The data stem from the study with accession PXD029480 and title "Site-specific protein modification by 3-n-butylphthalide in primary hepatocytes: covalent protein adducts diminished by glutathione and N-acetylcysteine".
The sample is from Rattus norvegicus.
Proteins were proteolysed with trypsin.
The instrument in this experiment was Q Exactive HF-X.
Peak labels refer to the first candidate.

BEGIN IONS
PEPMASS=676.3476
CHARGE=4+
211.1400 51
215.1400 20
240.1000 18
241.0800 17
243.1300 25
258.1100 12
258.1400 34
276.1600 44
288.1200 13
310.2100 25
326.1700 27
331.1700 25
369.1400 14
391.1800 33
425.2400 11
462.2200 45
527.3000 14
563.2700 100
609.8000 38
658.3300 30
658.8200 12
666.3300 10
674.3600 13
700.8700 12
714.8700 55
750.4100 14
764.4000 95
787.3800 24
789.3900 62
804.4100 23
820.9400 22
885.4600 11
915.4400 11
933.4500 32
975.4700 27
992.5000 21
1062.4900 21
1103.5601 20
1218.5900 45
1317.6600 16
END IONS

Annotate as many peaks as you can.
| m/z | ion |
|---|---|
| 276.16 | y2+ +EK |
| 391.18 | y3+ +D |
| 462.22 | y4+ +A |
| 563.27 | y5+ +T |
| 804.41 | y7+ +QL |
| 933.45 | y8+ +E |
| 1062.49 | y9+ +E |
| 331.17 | b3+ +SSR |
| 527.30 | b5+ +PV |
| 674.36 | b6+ +F |
| 789.39 | b7+ +D |
| 975.47 | b8+ +W |
| 1103.56 | b9+ +K |
| 1218.59 | b10+ +D |
| 609.80 | b10++ |
| 658.33 | b11++ +P |
| 714.87 | b12++ +L |
| 764.40 | b13++ +V |
| 820.94 | b14++ +L |
| 885.46 | b15++ +E |
| 258.14 | y2-H2O+ |
| 787.38 | y7-NH3+ |
| 915.44 | y8-H2O+ |
| 215.14 | internal-LT |
| 240.10 | internal-EQ-H2O |
| 258.11 | internal-EQ |
| 288.12 | internal-TAD |
| 310.21 | internal-PLV |
| 326.17 | internal-DPL |
| 425.24 | internal-DPLV |

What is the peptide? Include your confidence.
SSRPVFDWKDPLVLEEQLTADEK
Est. probability: 99%

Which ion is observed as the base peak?
At m/z 563.2700 the ion is y5+, which denotes the last 5 residues (TADEK), charge 1+.

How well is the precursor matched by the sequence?
With a calculated m/z of 676.3473, the error comes to +0.5 ppm.